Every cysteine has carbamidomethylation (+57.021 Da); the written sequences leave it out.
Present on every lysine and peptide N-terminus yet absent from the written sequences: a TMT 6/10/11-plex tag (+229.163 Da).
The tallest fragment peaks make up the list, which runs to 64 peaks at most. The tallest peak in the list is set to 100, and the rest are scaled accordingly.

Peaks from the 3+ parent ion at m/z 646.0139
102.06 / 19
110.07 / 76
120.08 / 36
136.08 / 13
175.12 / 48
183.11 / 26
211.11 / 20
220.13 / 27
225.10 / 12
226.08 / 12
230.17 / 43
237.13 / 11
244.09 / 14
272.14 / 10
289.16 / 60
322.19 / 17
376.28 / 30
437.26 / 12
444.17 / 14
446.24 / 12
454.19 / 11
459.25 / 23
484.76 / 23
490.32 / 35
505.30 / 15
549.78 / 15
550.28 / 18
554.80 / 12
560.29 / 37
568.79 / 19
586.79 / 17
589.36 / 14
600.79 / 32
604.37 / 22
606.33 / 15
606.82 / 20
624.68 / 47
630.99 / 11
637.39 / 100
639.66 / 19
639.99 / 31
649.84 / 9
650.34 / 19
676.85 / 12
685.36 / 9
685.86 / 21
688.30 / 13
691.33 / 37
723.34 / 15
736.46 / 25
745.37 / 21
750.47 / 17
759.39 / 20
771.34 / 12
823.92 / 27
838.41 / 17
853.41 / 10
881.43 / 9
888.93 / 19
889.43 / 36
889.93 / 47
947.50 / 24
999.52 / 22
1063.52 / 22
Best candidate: EVM(+15.99)ETLDHVFNK
Confidence: 90%
Alternative assignments: nothing close
Modified residues: oxidation on M3
Elemental formula: C80[13C]8H140N18[15N]2O26S
Intensity explained: 33%
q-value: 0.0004
Organism: Oceanidesulfovibrio marinus
Precursor neutral mass: 1935.020 Da
Residues whose order the peaks leave open: E1-D7
Fragment ions: 376.28: y1 +K | 490.32: y2 +N | 637.39: y3 +F | 736.46: y4 +V | 437.26: y5^2 +H | 1063.52: b7 | 600.79: b8^2 +H | 999.52: b7-64 | 624.68: precursor-64^3 | 102.06: imm E | 110.07: imm H | 120.08: imm F | 230.17: tag ion

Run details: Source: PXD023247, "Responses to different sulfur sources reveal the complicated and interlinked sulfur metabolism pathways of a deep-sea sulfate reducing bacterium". This sample is of Oceanidesulfovibrio marinus origin. Sample conditions: run type: fraction series; strain: CS1; material: cells. Digestion of the proteins employed trypsin. MS/MS on Q Exactive Plus, fragmentation by HCD.